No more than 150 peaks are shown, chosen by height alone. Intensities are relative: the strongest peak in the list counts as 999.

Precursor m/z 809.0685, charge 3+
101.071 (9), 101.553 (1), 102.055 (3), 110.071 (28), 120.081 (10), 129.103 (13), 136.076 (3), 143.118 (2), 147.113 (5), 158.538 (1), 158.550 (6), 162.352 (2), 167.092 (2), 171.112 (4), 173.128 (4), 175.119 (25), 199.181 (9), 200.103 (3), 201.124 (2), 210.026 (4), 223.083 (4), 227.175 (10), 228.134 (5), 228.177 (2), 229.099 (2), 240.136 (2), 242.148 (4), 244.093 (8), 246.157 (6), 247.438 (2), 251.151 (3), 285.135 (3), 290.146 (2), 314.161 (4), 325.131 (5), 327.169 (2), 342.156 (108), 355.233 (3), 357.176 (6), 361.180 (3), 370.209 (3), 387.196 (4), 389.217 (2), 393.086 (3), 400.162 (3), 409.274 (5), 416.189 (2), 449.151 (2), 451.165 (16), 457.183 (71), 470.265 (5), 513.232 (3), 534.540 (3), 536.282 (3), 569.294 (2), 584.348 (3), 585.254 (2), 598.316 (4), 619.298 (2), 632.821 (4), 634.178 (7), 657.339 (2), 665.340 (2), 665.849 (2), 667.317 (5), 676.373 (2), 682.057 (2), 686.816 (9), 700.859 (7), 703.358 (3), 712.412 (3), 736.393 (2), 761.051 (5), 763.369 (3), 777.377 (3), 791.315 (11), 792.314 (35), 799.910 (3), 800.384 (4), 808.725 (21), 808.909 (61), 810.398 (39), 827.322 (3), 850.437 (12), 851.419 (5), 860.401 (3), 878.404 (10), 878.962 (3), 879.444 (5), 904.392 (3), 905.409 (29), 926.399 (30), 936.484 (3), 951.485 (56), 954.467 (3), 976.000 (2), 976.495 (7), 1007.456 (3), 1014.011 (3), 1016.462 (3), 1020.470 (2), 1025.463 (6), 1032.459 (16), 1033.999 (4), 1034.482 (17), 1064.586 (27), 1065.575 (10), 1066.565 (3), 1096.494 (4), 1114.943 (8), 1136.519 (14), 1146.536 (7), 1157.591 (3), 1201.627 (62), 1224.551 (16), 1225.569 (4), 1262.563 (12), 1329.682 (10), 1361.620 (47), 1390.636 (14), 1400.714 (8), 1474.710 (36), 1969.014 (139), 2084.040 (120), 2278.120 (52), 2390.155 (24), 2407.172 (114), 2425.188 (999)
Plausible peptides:
* [+57.0215]-FHDPDSAVVAQHLTNTVFVDR, probability 50%
* FH[+57.0215]DPDSAVVAQHLTNTVFVDR, probability 40%
Precursor neutral mass: 2424.184 Da
Marked peaks (best match): 101.071 (imm(Q)); 110.071 (imm(H)); 120.081 (imm(F)); 175.119 (y1); 229.099 (b3++); 290.146 (y2); 314.161 (a2); 342.156 (b2); 389.217 (y3); 457.183 (b3); 513.232 (b9++); 536.282 (y4); 569.294 (internal PDSAVV); 665.340 (y11++); 700.859 (y12++); 736.393 (y6); 827.322 (b7); 850.437 (y7); 878.962 (y16++); 926.399 (b8); 936.484 (y17++); 951.485 (y8); 976.000 (y18-H2O++); 976.495 (y18-NH3++); 1007.456 (b9-H2O); 1025.463 (b9); 1033.999 (y19-NH3++); 1064.586 (y9); 1096.494 (b10); 1201.627 (y10); 1224.551 (b11); 1329.682 (y11); 1361.620 (b12); 1400.714 (y12); 1474.710 (b13); 1969.014 (y18); 2084.040 (y19); 2425.188 (prec)

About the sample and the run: The sample was prepared from Homo sapiens. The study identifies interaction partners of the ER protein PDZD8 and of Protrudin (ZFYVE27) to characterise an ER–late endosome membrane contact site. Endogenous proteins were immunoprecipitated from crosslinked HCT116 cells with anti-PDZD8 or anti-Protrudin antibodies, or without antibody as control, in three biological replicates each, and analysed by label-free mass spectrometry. Conditions of this sample: strain: HCT116; material: cells; treatment: DSP crosslinking; extract: immunoprecipitation, on-bead tryptic digest. Enzymatic digestion was performed using trypsin. Spectrometer: Q Exactive Plus. Fragment peaks have been charge-reduced to 1+ wherever their charge could be determined.